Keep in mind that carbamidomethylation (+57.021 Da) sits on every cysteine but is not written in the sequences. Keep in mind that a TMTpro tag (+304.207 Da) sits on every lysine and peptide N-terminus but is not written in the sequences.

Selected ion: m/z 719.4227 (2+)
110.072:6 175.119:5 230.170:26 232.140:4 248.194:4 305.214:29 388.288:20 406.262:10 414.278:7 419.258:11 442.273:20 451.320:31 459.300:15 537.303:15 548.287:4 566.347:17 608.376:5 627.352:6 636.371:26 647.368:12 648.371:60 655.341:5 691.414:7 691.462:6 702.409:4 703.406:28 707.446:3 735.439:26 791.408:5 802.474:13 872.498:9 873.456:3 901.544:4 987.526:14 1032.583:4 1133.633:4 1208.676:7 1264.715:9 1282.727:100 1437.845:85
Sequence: TMVVHDK, near certain, 99%
PTMs: only the fixed ones; Error: +0.1 ppm; Backbone bonds with an ion: 6 of 6; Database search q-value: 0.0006; From protein: Superoxide dismutase [Cu-Zn] (SOD1, A0A9F2QB32); Position in protein: 121-127; Protein's organism: Python bivittatus; Measured neutral mass: 1436.831 Da
Peaks accounted for:
m/z 451.32: y1
m/z 566.35: y2
m/z 703.41: y3
m/z 802.47: y4
m/z 901.54: y5
m/z 1032.58: y6
m/z 406.26: b1
m/z 537.30: b2
m/z 636.37: b3
m/z 735.44: b4
m/z 872.50: b5
m/z 987.53: b6
m/z 442.27: y5-H2O++
m/z 608.38: a3
m/z 707.45: a4
m/z 1437.85: precursor
m/z 110.07: imm. H
m/z 305.21: whole tag

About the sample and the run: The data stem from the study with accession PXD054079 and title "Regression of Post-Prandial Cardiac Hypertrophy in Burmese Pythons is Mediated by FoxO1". organism=Python bivittatus. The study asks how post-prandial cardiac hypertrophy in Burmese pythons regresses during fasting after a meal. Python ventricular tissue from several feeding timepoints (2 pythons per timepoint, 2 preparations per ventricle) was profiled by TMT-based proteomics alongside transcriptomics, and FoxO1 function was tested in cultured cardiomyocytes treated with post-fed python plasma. The protease here was trypsin. Analysis was carried out on Q Exactive HF-X. Where isotope peaks gave a fragment's charge, it was converted to its singly charged m/z.